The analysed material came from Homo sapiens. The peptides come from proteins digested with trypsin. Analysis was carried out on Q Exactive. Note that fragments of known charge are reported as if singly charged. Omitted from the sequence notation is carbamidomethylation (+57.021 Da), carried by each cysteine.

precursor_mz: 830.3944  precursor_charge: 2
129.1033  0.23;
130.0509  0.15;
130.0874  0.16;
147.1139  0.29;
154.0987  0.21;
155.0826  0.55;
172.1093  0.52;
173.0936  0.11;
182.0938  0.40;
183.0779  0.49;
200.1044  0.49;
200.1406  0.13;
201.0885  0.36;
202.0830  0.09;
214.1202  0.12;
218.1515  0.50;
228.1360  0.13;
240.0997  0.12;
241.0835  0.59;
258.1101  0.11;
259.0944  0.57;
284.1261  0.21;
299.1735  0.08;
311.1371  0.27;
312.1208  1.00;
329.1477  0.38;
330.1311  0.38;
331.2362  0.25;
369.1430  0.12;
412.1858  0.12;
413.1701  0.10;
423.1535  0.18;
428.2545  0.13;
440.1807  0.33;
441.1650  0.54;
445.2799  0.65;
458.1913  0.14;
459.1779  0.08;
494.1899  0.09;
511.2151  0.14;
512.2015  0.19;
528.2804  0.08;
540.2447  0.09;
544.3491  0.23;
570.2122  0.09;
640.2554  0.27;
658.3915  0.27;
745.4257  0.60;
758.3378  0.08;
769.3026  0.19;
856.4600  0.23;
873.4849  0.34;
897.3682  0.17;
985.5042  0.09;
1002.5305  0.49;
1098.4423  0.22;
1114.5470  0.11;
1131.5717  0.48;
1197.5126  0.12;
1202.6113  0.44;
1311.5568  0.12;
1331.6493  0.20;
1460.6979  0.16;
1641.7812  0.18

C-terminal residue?
K, lysine.

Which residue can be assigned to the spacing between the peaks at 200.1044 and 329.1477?
Peak-to-peak difference 129.0433; matches glutamate (E), residue mass 129.0426.

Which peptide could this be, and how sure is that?
QAEEAEEQSNVNLAK 0.99

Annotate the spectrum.
b3-NH3 312.12 | y4 445.28 | y7 745.43 | internal EE-H2O 241.08 | internal EE 259.09 | b4-NH3 441.17 | a2 172.11 | y2 218.15 | b2-NH3 183.08 | b2 200.10 | y9 1002.53 | y10 1131.57 | y11 1202.61 | b2-H2O 182.09 | b3 329.15 | internal AEE 330.13 | internal AE 201.09 | y8 873.48 | b4-H2O 440.18 | y1 147.11 | b3-H2O 311.14 | b6-H2O 640.26 | y6 658.39 | y3 331.24 | y8-NH3 856.46 | y5 544.35 | y1-H2O 129.10 | b10-H2O 1098.44 | y12 1331.65 | b5-NH3 512.20 | b7-H2O 769.30 | b8-H2O 897.37 | y13 1460.70 | y1-NH3 130.09 | b5-H2O 511.22 | b4 458.19 | internal NL 228.14 | y2-H2O 200.14 | y4-NH3 428.25 | b12-H2O 1311.56 | internal NV 214.12 | internal EQ-H2O 240.10 | b11-H2O 1197.51 | internal AE-CO 173.09 | internal EQ 258.11 | y10-NH3 1114.55 | y9-NH3 985.50 | internal SN 202.08 | internal NLA 299.17 | internal EEAE 459.18

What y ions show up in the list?
y1, y2, y3, y4, y5, y6, y7, y8, y9, y10, y11, y12 and y13.